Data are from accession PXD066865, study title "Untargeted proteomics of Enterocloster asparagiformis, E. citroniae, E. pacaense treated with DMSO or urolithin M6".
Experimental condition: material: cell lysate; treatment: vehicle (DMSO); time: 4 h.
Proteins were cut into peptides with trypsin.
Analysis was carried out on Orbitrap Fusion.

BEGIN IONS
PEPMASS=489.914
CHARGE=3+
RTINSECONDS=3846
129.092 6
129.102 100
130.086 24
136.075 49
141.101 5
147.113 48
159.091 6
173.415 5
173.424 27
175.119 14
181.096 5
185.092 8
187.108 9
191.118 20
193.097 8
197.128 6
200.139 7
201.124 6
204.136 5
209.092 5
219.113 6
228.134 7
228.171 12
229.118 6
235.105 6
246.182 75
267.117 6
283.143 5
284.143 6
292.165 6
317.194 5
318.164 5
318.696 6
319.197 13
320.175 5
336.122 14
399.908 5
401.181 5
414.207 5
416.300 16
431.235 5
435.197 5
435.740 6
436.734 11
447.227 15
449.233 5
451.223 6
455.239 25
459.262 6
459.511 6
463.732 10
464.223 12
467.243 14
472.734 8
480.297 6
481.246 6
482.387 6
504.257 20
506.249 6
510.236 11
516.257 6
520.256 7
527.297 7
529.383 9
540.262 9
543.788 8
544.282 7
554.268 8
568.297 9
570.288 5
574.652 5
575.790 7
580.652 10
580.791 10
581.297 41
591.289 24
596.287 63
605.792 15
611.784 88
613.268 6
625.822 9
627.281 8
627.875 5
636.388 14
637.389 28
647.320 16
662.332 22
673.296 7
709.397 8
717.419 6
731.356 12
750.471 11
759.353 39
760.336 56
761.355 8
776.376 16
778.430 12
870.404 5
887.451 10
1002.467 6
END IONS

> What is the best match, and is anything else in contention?
* RYFEYKGYDVK | 99%

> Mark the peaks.
y1 = 147.11, y2 = 246.18, y5 = 581.30, y6 = 709.40, y7++ = 436.73, b2 = 320.18, b3 = 467.24, b4 = 596.29, b5 = 759.35, b6 = 887.45, b7++ = 472.73, b8++ = 554.27, b9++ = 611.78, y1-H2O = 129.10, y1-NH3 = 130.09, y2-H2O = 228.17, y10-H2O++ = 647.32, b3-H2O = 449.23, b6-NH3 = 870.40, b7-H2O++ = 463.73, b7-NH3++ = 464.22, a5 = 731.36, internal GYD = 336.12, Y immonium = 136.08

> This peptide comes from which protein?
Cysteine--tRNA ligase (cysS, A0ABV1D4B2, Enterocloster hominis), residues 51 to 61.

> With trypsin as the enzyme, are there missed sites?
The chain stayed uncut after R1 and K6, which makes 2.

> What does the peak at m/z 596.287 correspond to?
mz=596.287; ion=b4; description=the first 4 residues (RYFE), charge 1+

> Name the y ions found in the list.
y1, y2, y5, y6 and y7.